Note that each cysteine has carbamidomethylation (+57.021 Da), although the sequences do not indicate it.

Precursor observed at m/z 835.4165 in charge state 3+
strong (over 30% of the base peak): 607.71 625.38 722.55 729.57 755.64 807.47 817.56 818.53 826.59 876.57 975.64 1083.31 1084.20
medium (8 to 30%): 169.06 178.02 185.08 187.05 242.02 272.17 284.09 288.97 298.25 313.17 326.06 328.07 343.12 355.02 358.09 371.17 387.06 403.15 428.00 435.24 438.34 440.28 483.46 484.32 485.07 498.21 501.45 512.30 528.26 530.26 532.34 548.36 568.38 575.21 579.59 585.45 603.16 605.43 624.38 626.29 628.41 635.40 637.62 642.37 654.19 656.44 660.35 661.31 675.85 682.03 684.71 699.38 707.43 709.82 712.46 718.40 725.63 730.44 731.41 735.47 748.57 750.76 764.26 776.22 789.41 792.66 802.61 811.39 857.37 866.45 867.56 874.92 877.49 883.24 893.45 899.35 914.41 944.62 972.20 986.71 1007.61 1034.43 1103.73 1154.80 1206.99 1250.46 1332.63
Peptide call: CQNEQLQTAVTQQVSQIQQHK[+8.0142] (prob. 99%)
Molecular formula: C96[13C]6H170N32[15N]2O37S | Error: -2.1 ppm | Share of listed intensity explained: 14% | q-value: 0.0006 | Protein match: General vesicular transport factor p115 (USO1, O60763) | Observed mass: 2503.228 Da | Residues whose order the peaks leave open: C1-N3, T8-T11, Q16-I17, Q18-K21
Annotated peaks: 876.57 = y_7, 975.64 = y_8, 802.61 = y_14^2, 548.36 = y_4, 532.34 = b_4, 637.62 = b_11^2, 789.41 = y_6, 866.45 = y_15^2, 1103.73 = y_9, 403.15 = b_3, 877.49 = y_7 13C, 660.35 = b_5, 272.17 = b_2-17

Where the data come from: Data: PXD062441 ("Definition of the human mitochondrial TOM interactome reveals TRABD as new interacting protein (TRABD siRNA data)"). The material is from Homo sapiens. Sample conditions: strain: HEK293 Flp-In T-REx; material: whole cell lysate; medium: SILAC DMEM high glucose with 10% dialyzed FBS; time: 72 h after siRNA transfection; silac mix: TRABD siRNA versus non-targeting siRNA. Cleaved with trypsin. The instrument was Orbitrap Ascend, and the fragmentation method was HCD. Fragments were measured at unit resolution, so match them within 0.5 m/z.